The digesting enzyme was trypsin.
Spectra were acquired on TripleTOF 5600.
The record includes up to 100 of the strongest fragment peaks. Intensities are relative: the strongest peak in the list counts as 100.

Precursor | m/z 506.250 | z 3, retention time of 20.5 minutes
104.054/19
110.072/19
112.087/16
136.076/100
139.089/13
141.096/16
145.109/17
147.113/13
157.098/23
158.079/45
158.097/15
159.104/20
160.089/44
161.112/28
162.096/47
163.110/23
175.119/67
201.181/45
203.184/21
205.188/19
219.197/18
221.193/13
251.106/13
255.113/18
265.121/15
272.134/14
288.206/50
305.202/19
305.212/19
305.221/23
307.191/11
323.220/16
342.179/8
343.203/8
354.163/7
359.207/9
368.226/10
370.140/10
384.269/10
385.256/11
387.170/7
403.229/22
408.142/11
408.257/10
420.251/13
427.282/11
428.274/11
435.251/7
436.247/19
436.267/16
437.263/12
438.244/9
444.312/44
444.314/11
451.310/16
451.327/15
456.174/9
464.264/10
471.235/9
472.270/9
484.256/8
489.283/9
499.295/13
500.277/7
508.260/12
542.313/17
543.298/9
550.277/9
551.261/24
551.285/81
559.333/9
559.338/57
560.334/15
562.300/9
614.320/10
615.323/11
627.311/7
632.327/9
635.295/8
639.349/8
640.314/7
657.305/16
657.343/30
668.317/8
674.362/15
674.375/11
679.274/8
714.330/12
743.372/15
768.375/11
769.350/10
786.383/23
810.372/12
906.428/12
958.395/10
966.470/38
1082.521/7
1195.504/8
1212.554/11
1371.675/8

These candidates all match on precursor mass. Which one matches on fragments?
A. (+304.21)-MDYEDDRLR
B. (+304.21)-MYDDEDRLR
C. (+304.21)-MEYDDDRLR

(+304.21)-MDYEDDRLR, labeled A.

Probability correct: 99%
What each peak is: y1 +R = 175.12, y2 +L = 288.21, y3 +R = 444.31, y4 +D = 559.33, y5 +D = 674.36, y7 +YE = 966.47, b1 +(+304.21)-M = 436.25, b2 +D = 551.29, b3 +Y = 714.33, b5 +ED = 958.40, y3-NH3 = 427.28, y4-NH3 = 542.31, y5-NH3 = 657.34, y6-NH3 = 786.38, a1 = 408.26, internal DYE = 408.14, immonium M = 104.05, immonium R-NH3 = 112.09, immonium Y = 136.08, whole tag = 305.21